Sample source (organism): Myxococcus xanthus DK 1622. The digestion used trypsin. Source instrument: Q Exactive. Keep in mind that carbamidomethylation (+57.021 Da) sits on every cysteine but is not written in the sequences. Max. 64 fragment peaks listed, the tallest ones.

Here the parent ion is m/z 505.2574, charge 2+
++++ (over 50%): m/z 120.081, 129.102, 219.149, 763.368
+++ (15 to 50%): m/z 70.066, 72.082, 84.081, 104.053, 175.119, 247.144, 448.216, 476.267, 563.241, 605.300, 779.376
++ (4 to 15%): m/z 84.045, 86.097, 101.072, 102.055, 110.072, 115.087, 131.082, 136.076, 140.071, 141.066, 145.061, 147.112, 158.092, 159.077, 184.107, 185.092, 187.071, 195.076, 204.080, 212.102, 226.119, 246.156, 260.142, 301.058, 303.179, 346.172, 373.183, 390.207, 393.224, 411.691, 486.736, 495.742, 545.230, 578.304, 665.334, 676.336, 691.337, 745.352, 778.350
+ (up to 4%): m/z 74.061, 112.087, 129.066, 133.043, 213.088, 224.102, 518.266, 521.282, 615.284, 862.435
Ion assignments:
72.08 → V immonium
84.05 → Q-NH3 immonium
101.07 → Q immonium
112.09 → R-NH3 immonium
120.08 → F immonium
131.08 → int. SA-CO
141.07 → int. SA-H2O
158.09 → y1-NH3+
159.08 → int. SA
175.12 → y1+
219.15 → a2+
247.14 → b2+
303.18 → y2+
373.18 → y3-NH3+
390.21 → y3+
518.27 → y4+
605.30 → y5+
676.34 → y6+
745.35 → y7-H2O+
763.37 → y7+
862.44 → y8+
Best candidate: FVSASQSQR (99%)
Mods: none | Cleavages seen: 8 of 8 | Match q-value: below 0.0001 | Organism: Myxococcus xanthus | Observed mass: 1008.500 Da | Residues the ladder does not order: none
Probable co-eluting peptide: QTGGSGQFAR, charge 2, m/z 504.75; its peaks: y2+ 246.16, y3+ 393.22, y4+ 521.28, y5+ 578.30, y6+ 665.33, y8+ 779.38